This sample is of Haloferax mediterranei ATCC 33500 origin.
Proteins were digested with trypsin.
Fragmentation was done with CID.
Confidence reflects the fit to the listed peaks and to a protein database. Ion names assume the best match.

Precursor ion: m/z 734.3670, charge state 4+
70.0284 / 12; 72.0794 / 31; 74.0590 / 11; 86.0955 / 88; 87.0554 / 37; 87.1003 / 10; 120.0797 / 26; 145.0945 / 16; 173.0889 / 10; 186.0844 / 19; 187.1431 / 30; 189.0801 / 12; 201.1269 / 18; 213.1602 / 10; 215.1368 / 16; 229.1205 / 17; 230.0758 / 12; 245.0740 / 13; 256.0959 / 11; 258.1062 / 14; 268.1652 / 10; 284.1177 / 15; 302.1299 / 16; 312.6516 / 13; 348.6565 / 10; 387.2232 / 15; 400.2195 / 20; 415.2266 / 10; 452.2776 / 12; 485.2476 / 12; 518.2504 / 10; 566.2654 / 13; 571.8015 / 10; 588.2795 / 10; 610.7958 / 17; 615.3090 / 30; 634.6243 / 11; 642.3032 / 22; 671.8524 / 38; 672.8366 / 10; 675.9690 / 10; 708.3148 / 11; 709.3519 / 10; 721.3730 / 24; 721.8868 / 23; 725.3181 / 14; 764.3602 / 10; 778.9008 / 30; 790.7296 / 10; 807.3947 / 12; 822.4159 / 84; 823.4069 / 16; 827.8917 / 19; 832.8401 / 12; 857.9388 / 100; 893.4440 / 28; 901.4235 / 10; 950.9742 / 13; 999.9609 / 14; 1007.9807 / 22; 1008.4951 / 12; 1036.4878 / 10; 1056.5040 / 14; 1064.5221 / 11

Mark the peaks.
400.2195 [y6++] | 571.8015 [y9++ +DLD] | 615.3090 [y10++ +S] | 671.8524 [y11++ +L] | 721.3730 [y12++ +V] | 778.9008 [y13++ +D] | 822.4159 [y14++ +S] | 857.9388 [y15++ +A] | 893.4440 [y16++ +A] | 1007.9807 [y18++ +DN] | 1064.5221 [y19++ +L] | 215.1368 [b2+ +IT] | 415.2266 [b4+ +AE] | 807.3947 [b8+] | 268.1652 [b3-H2O+] | 642.3032 [b7-H2O+] | 187.1431 [a2+] | 387.2232 [a4+] | 213.1602 [internal-VL] | 229.1205 [internal-LD] | 230.0758 [internal-DN] | 258.1062 [internal-AEG] | 72.0794 [imm(V)] | 74.0590 [imm(T)] | 86.0955 [imm(L/I)] | 87.0554 [imm(N)] | 120.0797 [imm(F)] | 87.1003 [imm(L/I) iso1]

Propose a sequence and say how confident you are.
ITAEGTSFLDNAASDVLSDLDRPELER, probability 0.99

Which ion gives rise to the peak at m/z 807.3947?
It is b8+ at m/z 807.3947: the first 8 residues (ITAEGTSF), charge 1+.

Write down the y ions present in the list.
y6, y9, y10, y11, y12, y13, y14, y15, y16, y18 and y19.

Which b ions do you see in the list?
b2, b4 and b8.